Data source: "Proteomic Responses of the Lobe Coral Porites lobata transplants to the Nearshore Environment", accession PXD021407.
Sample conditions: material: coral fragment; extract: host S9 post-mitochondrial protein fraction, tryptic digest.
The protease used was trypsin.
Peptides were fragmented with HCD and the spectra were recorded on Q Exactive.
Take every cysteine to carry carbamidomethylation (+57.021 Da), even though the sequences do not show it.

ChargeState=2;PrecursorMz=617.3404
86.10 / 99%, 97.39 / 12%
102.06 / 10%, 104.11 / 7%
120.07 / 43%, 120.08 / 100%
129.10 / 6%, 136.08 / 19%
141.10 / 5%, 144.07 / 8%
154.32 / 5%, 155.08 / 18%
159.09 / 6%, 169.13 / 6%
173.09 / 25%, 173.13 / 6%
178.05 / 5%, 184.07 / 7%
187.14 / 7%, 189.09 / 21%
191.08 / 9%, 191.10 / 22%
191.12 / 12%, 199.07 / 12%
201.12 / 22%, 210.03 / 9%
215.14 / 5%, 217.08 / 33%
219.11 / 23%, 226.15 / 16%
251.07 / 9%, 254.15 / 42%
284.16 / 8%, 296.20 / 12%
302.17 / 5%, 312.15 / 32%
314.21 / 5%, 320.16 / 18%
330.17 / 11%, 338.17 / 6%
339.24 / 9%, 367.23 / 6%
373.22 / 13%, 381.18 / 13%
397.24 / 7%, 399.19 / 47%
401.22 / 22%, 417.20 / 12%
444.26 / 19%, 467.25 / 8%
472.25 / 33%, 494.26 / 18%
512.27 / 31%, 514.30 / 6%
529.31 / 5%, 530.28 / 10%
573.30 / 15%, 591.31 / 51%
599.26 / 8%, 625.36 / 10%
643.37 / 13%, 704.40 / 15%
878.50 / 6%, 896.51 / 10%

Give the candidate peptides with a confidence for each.
DTLSLLPGVFAT
Assignment confidence: almost certain, 99%

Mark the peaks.
120.08,F immonium
86.10,L/I immonium
591.31,y6+
399.19,b4-H2O+
120.07,y1+
254.15,PGV internal
217.08,b2+
472.25,PGVFA internal
312.15,b3-H2O+
512.27,b5-H2O+
173.09,y2-H2O+
219.11,FA internal
191.10,y2+
201.12,LS internal
401.22,PGVF internal
189.09,a2+
155.08,PG internal
494.26,y5+
320.16,y3-H2O+
704.40,y7+
573.30,y6-H2O+
643.37,b6+
191.12,FA-CO internal
417.20,b4+
199.07,b2-H2O+
296.20,LSL-H2O internal
330.17,b3+
625.36,b6-H2O+
896.51,b9+
530.28,b5+
102.06,y1-H2O+
187.14,TL-CO internal
173.13,LS-CO internal
878.50,b9-H2O+
367.23,LPGV internal
338.17,y3+
314.21,LSL internal
302.17,a3+
215.14,TL internal

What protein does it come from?
Hephaestin-like protein 1 (PLOB_00042707, A0ABN8MZT9), residues 673 to 684 (shared; other genes: 1).

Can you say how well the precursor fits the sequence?
The calculated value is m/z 617.3399, and the resulting error is +0.8 ppm.